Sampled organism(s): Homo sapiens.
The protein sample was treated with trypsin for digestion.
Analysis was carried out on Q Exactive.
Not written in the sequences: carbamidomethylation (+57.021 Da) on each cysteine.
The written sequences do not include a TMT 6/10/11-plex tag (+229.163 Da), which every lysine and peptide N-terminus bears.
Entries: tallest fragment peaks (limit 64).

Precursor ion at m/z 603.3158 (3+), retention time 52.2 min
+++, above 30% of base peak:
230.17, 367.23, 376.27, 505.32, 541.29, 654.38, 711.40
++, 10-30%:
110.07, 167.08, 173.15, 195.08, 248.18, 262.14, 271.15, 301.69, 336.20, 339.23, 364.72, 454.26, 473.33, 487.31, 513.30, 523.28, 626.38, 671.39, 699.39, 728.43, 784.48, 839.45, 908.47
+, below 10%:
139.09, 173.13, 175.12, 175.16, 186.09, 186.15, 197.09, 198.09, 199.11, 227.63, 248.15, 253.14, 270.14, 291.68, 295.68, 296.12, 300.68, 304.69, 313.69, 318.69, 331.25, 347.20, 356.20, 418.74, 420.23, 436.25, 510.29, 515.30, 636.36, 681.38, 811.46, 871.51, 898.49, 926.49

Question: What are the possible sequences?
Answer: {"HSSLGQSLS[+79.9663]PEK": "99%"}

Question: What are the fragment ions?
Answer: 110.07 -> H immonium, 186.09 -> GQ internal, 227.63 -> b2(2+), 230.17 -> intact tag, 262.14 -> b3-H2O(2+), 271.15 -> b3(2+), 301.69 -> y3(2+), 318.69 -> b4-H2O(2+), 336.20 -> y4-H3PO4(2+), 339.23 -> a1, 347.20 -> b5-H2O(2+), 356.20 -> b5(2+), 367.23 -> b1, 376.27 -> y1, 420.23 -> b6(2+), 436.25 -> b2-H2O, 454.26 -> b2, 487.31 -> y2-H2O, 505.32 -> y2, 513.30 -> a3, 523.28 -> b3-H2O, 541.29 -> b3, 626.38 -> a4, 636.36 -> b4-H2O, 654.38 -> b4, 671.39 -> y4-H3PO4, 711.40 -> b5, 784.48 -> y5-H3PO4, 811.46 -> a6, 839.45 -> b6, 871.51 -> y6-H3PO4, 898.49 -> a7, 908.47 -> b7-H2O, 926.49 -> b7